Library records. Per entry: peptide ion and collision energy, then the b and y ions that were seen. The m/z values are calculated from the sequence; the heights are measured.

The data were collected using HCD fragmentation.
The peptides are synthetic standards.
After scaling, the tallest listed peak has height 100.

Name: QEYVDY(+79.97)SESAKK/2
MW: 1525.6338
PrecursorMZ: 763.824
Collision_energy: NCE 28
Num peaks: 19
147.113 12 y1+
258.108 33 b2+
275.208 10 y2+
346.245 6 y3+
421.172 17 b3+
433.277 16 y4+
446.694 3 y7++
504.208 9 y8++
520.240 6 b4+
553.742 34 y9++
562.320 3 y5+
635.267 37 b5+
649.352 22 y6+
690.771 8 b11++
699.795 2 y11++
892.381 35 y7+
1007.408 100 y8+
1106.477 48 y9+
1269.540 46 y10+

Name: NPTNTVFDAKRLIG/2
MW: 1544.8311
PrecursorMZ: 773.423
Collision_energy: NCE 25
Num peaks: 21
212.103 21 b2+
313.151 13 b3+
427.194 8 b4+
458.309 14 y4+
528.241 12 b5+
586.404 5 y5+
617.351 10 y11++
622.823 11 b11++
627.310 14 b6+
657.441 21 y6+
667.875 46 y12++
679.365 31 b12++
716.401 68 y13++
735.907 100 b13++
772.468 20 y7+
889.405 12 b8+
919.536 50 y8+
1018.604 20 y9+
1119.652 21 y10+
1233.695 29 y11+
1334.743 12 y12+

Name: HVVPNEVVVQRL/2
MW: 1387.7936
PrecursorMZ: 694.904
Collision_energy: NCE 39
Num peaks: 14
132.102 4 y1+
237.135 93 b2+
288.203 4 y2+
336.203 26 b3+
416.262 5 y3+
515.330 7 y4+
527.306 4 y9++
614.398 11 y5+
713.467 13 y6+
842.509 6 y7+
956.552 9 y8+
1053.605 100 y9+
1152.674 51 y10+
1251.742 11 y11+

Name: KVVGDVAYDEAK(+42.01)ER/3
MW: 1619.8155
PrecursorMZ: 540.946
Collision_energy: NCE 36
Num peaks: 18
175.119 33 y1+
228.171 2 b2+
237.637 4 y3++
273.156 5 y4++
304.162 26 y2+
327.239 8 b3+
384.261 2 b4+
474.267 53 y3+
499.287 35 b5+
545.304 87 y4+
598.356 46 b6+
669.393 59 b7+
674.347 70 y5+
789.374 100 y6+
832.456 5 b8+
947.483 12 b9+
952.437 41 y7+
1023.474 6 y8+

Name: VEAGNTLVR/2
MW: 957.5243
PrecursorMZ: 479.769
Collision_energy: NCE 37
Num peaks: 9
175.119 51 y1+
229.118 37 b2+
274.187 9 y2+
387.271 4 y3+
488.319 8 y4+
602.362 8 y5+
659.383 27 y6+
730.421 100 y7+
859.463 37 y8+

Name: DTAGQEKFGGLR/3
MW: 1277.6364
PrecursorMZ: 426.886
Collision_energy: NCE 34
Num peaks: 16
175.119 66 y1+
217.082 27 b2+
275.161 1 y5++
288.203 6 y2+
339.208 16 y6++
345.224 10 y3+
402.246 69 y4+
403.730 6 y7++
467.759 9 y8++
496.270 83 y9++
531.788 100 y10++
549.314 89 y5+
582.312 5 y11++
677.409 34 y6+
806.452 30 y7+
934.510 1 y8+

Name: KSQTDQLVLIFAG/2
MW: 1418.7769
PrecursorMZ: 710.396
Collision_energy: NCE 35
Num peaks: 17
147.076 18 y2+
216.134 2 b2+
294.145 28 y3+
344.193 3 b3+
344.667 5 b6++
401.209 25 b7++
407.229 3 y4+
445.241 2 b4+
450.743 37 b8++
507.285 16 b9++
560.267 8 b5+
563.827 2 b10++
688.326 21 b6+
801.410 60 b7+
900.479 89 b8+
1013.563 100 b9+
1126.647 31 b10+

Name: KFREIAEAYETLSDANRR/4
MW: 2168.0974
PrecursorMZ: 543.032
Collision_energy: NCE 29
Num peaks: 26
175.119 10 y1+
258.654 27 y4++
337.703 7 b5++
359.683 10 y6++
373.221 14 b6++
408.870 6 y10+++
416.225 13 y7++
437.743 21 b7++
466.749 60 y8++
473.261 21 b8++
516.300 7 y4+
531.270 100 y9++
554.793 10 b9++
612.802 83 y10++
619.314 5 b10++
631.985 6 y16+++
648.321 67 y11++
669.838 3 b11++
674.398 4 b5+
681.008 72 y17+++
712.842 35 y12++
718.359 3 y6+
745.436 8 b6+
748.360 14 y13++
874.478 6 b7+
945.515 8 b8+

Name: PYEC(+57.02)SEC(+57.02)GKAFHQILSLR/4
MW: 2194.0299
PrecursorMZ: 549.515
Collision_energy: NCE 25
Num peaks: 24
261.123 19 b2+
365.235 6 y6++
375.235 20 y3+
390.166 5 b3+
433.764 4 y7++
477.263 6 y12+++
488.319 55 y4+
489.532 15 b12+++
532.219 73 b13+++
542.817 6 y9++
549.287 100 y14+++
569.913 31 b14+++
601.403 37 y5+
602.631 27 y15+++
635.375 18 y11++
645.645 58 y16+++
700.000 56 y17+++
715.390 18 y12++
729.462 11 y6+
733.795 53 b12++
779.912 4 y13++
797.824 5 b13++
823.428 16 y14++
903.443 5 y15++

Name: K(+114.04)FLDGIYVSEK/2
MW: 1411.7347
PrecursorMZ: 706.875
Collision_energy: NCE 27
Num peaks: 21
147.113 12 y1+
276.155 8 y2+
363.187 60 y3+
390.214 49 b2+
462.256 20 y4+
503.298 50 b3+
525.785 1 b8++
569.301 1 b9++
618.325 21 b4+
625.319 35 y5+
675.346 4 b5+
738.403 5 y6+
788.430 19 b6+
795.425 38 y7+
910.452 59 y8+
951.493 10 b7+
1023.536 100 y9+
1050.562 15 b8+
1137.594 3 b9+
1170.604 27 y10+
1266.636 4 b10+

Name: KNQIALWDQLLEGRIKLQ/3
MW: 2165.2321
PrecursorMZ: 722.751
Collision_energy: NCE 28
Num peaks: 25
147.076 100 y1+
260.160 28 y2+
357.735 4 y6++
388.255 6 y3+
478.798 4 y8++
484.288 10 b4+
549.291 8 b9++
555.325 6 b5+
599.369 6 y10++
656.883 6 y11++
662.375 6 b11++
668.409 16 b6+
749.922 10 y12++
806.464 6 y13++
841.983 14 y14++
843.505 18 y7+
854.488 4 b7+
889.999 22 b15++
898.525 10 y15++
956.589 14 y8+
962.554 10 y16++
969.515 8 b8+
1019.576 24 y17++
1097.574 10 b9+
1210.658 6 b10+

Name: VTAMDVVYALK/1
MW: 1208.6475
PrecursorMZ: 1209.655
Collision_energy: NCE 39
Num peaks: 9
147.113 31 y1+
201.123 32 b2+
260.197 33 y2+
272.160 16 b3+
331.234 25 y3+
494.297 34 y4+
518.228 100 b5+
593.366 14 y5+
617.296 39 b6+

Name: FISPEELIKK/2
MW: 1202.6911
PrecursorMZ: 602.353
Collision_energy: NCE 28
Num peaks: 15
147.113 7 y1+
261.160 33 b2+
275.208 5 y2+
348.192 15 b3+
388.292 2 y3+
428.761 17 y7++
472.277 52 y8++
501.376 2 y4+
528.819 3 y9++
630.419 4 y5+
759.461 4 y6+
816.414 1 b7+
856.514 46 y7+
943.546 100 y8+
1056.630 4 y9+